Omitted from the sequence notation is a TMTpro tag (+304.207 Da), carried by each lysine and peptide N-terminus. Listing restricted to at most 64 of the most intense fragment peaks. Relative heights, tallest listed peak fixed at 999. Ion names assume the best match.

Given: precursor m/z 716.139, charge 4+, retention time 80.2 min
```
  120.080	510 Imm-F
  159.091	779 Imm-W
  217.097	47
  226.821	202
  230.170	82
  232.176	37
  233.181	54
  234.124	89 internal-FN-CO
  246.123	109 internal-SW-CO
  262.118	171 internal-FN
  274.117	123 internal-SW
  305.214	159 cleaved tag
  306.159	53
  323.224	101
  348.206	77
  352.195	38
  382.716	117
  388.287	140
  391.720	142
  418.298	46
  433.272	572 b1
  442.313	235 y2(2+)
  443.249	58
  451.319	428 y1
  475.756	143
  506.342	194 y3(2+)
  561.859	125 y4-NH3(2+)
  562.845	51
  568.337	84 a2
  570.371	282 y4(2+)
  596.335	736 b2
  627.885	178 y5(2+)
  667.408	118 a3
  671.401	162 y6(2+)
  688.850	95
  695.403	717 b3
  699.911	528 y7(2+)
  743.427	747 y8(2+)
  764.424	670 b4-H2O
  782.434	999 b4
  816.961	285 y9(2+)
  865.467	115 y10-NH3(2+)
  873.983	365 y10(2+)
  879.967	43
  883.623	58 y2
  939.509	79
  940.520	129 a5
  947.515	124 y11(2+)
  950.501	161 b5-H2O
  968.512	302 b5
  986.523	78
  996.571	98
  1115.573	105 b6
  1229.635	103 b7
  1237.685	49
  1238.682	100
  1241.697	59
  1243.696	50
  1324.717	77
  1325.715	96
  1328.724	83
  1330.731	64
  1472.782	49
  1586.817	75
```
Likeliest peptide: QYVSWFNFSGSDQQKK (very strong)
Modifications: only the fixed ones
Elemental formula: C113[13C]21H200N26[15N]6O36
Theoretical neutral mass: 2860.5330 Da
Explained intensity: 81%
Backbone bonds with an ion: 15 of 15
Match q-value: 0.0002
Species: Bdellovibrio bacteriovorus
Stretches of unproven order: none

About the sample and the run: In terms of species, the sample is from Bdellovibrio bacteriovorus HD100. Sample details: strain: HD100 and K-12 MG1655; material: cell pellet; genotype: wild type; medium: Ca/HEPES buffer. Protein cleavage by trypsin. Measurements were performed with Orbitrap Fusion Lumos as the instrument.